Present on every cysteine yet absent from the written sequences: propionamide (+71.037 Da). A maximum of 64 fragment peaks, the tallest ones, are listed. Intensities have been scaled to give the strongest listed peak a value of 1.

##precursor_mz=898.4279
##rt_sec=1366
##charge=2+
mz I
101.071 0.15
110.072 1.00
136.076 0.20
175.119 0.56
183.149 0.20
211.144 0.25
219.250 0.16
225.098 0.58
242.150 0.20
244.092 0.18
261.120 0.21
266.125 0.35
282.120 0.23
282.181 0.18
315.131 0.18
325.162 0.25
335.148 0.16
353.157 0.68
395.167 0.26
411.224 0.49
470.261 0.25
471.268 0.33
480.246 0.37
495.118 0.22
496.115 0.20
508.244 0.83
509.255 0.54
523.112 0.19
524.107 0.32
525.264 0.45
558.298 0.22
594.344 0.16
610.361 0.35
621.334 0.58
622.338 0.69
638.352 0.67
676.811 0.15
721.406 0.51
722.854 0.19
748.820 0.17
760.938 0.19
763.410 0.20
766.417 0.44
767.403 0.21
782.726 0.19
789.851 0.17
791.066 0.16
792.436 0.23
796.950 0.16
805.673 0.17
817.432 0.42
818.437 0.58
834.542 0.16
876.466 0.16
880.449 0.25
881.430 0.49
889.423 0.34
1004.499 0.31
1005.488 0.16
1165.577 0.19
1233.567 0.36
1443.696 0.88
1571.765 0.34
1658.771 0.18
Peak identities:
- y1 +R, 175.119
- y5, 558.298
- y9, 1004.499
- y12 +GGD, 1233.567
- y14 +PL, 1443.696
- y16 +GA, 1571.765
- y17 +S, 1658.771
- b2 +HS, 225.098
- b3 +G, 282.120
- b4 +A, 353.157
- b4-H2O, 335.148
- a4, 325.162
- p-H2O(2+), 889.423
- internal APL, 282.181
- immonium H, 110.072
ID: HSGAPLGGDFANNPNTAR (90%)
Mods: none | Mass error: +0.8 ppm | Share of listed intensity explained: 30% | Neutral mass: 1794.841 Da | Residues whose order the peaks leave open: P5-L6, G7-D9, F10-N13, P14-A17

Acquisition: Proteins were digested with trypsin. The instrument in this experiment was Q Exactive.